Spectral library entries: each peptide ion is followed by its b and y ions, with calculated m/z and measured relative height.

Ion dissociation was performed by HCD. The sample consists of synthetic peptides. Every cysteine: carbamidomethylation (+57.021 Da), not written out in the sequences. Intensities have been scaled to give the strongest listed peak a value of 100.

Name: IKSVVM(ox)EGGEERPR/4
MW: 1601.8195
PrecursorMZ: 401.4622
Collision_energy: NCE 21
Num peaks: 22
214.640 1 y3^2+
242.186 4 b2
264.181 3 b5^2+
272.172 2 y2
279.161 14 y4^2+
329.218 1 b3
337.699 8 b6^2+
359.498 20 y9^3+
372.193 7 y6^2+
392.521 12 y10^3+
400.704 55 y7^2+
402.220 14 b7^2+
428.287 9 b4
454.554 5 y12^3+
465.225 100 y8^2+
497.252 85 y13^3+
527.355 13 b5
538.743 76 y9^2+
588.284 14 b11^2+
637.812 1 y11^2+
674.391 2 b6
681.328 7 y12^2+

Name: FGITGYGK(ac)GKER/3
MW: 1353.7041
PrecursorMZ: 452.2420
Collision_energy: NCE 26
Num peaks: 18
175.119 3 y1
205.097 12 b2
304.162 2 y2
318.181 3 b3
330.195 1 y5^2+
358.706 5 y6^2+
419.229 2 b4
440.238 11 y7^2+
468.749 36 y8^2+
489.278 8 y4
519.272 100 y9^2+
575.814 22 y10^2+
604.325 53 y11^2+
659.383 2 y5
716.405 12 y6
879.468 3 y7
936.490 6 y8
1037.537 4 y9

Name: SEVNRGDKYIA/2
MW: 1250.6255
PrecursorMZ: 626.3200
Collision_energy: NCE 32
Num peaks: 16
203.139 20 y2
217.082 28 b2
316.150 3 b3
366.202 2 y3
443.723 10 b8^2+
494.297 2 y4
518.283 5 y9^2+
525.254 100 b9^2+
581.796 46 b10^2+
586.294 6 b5
643.316 2 b6
758.343 31 b7
886.438 57 b8
936.490 5 y8
1035.558 4 y9
1049.501 35 b9